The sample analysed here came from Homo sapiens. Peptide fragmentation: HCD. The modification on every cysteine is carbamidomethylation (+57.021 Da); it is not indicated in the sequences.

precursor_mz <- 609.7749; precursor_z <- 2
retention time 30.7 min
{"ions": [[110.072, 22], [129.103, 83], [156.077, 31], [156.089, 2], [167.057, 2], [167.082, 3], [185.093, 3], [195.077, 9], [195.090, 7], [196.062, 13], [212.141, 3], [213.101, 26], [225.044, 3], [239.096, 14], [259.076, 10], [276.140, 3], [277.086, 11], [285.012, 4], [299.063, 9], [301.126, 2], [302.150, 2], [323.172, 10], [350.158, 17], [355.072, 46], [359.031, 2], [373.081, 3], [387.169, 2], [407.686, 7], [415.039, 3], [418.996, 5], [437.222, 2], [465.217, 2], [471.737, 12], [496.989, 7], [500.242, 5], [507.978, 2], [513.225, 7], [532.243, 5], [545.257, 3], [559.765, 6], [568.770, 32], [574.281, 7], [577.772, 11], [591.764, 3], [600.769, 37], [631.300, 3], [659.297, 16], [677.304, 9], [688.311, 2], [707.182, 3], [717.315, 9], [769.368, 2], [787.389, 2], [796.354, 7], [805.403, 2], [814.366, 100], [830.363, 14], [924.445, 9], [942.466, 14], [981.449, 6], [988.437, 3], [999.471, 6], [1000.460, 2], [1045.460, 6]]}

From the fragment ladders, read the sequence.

The precursor ion at m/z 609.7749 carries charge 2+, so its neutral mass is 1217.535 Da.

Reading the y ions from the C-terminus, with water plus a proton (19.018) as the start:
y1 156.077: +137.059 = H
y2 213.101: +57.024 = G
y3 350.158: +137.057 = H
y4 513.225: +163.067 = Y
y6 717.315: +204.090 = a gap that could be F + G
y7 814.366: +97.051 = P
y8 942.466: +128.100 = K
From the last y ion up to MH+: 276.08 = a gap that could be E + M(+15.99)

Result: [276.08 Da]KP[204.090 Da]YHGH, incomplete where a mass is shown.

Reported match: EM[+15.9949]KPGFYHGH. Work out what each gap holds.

Gap 276.08 -> EM[+15.9949] (276.078)
Gap 204.090 -> GF (204.090)
The peptide's calculated mass is 1217.529 Da.

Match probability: 99%
Annotated peaks: 814.37 y7 | 600.77 parent-H2O++ | 156.08 y1 | 213.10 y2 | 110.07 immonium H | 350.16 y3 | 659.30 int. PGFYHG | 942.47 y8 | 471.74 y8++ | 277.09 b2 | 259.08 b2-H2O | 717.32 y6 | 407.69 y7++ | 513.23 y4 | 195.09 y2-H2O | 999.47 b9-CH4SO | 1045.46 b9-H2O | 532.24 b9++ | 276.14 int. M[+15.9949]K | 988.44 b8-H2O | 545.26 y9++ | 465.22 int. PGFY | 387.17 b3-H2O | 302.15 int. PGF | 688.31 b6-H2O